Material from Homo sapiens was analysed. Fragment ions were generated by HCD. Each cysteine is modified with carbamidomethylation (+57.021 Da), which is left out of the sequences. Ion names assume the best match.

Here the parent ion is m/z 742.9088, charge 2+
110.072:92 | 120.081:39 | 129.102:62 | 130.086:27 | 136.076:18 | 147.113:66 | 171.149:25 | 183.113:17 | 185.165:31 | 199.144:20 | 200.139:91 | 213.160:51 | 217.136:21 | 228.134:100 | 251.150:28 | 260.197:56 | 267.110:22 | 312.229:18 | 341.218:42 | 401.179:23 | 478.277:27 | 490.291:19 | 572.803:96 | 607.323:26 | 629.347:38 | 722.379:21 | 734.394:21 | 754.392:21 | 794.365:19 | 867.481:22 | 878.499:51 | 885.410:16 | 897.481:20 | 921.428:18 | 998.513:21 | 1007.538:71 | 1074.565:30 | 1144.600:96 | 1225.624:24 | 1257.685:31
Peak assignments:
imm. H 110.072
imm. F 120.081
y1-H2O 129.102
y1-NH3 130.086
y1 147.113
a2 200.139
b2 228.134
internal LH 251.150
y2 260.197
internal HE 267.110
b3 341.218
b4 478.277
y4 490.291
y9²⁺ 572.803
b5 607.323
y10²⁺ 629.347
precursor-NH3²⁺ 734.394
b6 754.392
b7 867.481
y7 878.499
y8 1007.538
y9 1144.600
b10 1225.624
y10 1257.685
Candidate sequences:
1) NLLHEFLQTEIK, very high
Modifications: none | Elemental formula: C68H109N17O20 | Calculated monoisotopic mass: 1483.8035 Da | Precursor mass error: -0.3 ppm | Intensity explained: 76% | Bond coverage: 9 of 11 | Protein match: DNA (cytosine-5)-methyltransferase 1 (DNMT1, P26358)